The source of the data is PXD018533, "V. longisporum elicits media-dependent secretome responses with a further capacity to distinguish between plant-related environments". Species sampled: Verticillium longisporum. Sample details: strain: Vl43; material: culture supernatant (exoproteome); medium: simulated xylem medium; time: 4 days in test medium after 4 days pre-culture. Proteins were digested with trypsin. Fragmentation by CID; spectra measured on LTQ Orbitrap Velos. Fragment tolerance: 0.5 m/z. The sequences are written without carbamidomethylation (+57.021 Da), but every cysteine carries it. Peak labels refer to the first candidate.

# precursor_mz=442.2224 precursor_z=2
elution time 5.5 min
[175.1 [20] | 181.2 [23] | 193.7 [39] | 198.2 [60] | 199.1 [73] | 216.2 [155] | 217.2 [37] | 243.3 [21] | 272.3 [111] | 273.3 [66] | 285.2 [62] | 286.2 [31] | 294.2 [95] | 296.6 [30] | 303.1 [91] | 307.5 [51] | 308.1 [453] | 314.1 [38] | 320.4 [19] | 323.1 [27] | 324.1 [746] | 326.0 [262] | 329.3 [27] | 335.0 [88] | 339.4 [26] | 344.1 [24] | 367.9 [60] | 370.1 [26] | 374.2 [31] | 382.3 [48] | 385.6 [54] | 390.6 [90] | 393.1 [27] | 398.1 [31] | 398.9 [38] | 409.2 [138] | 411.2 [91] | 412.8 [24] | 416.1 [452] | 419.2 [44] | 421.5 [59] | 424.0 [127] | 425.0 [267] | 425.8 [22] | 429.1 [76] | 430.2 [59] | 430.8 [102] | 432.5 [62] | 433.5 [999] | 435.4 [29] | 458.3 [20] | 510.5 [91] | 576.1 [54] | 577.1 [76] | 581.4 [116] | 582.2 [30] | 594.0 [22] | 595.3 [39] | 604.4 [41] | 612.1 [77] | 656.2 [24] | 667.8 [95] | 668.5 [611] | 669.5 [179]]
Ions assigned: y1+ +R = 175.1, y2+ +P = 272.3, y3+ +H = 409.2, y4+ +T = 510.5, y5+ +A = 581.4, y6+ +S = 668.5, y6++ = 335.0, b2+ +SQ = 216.2, b3+ +S = 303.1, b4+ +A = 374.2, b2-H2O+ = 198.2, b2-NH3+ = 199.1, b3-H2O+ = 285.2, b5-NH3+ = 458.3, b6-NH3+ = 595.3, prec-H2O++ = 433.5, y6+ M+1 = 669.5
Best hit: SQSATHPR (0.99)
Molecular formula: C35H58N14O13; Theoretical neutral mass: 882.4308 Da; Precursor mass error: -0.6 ppm; Measured neutral mass: 882.430 Da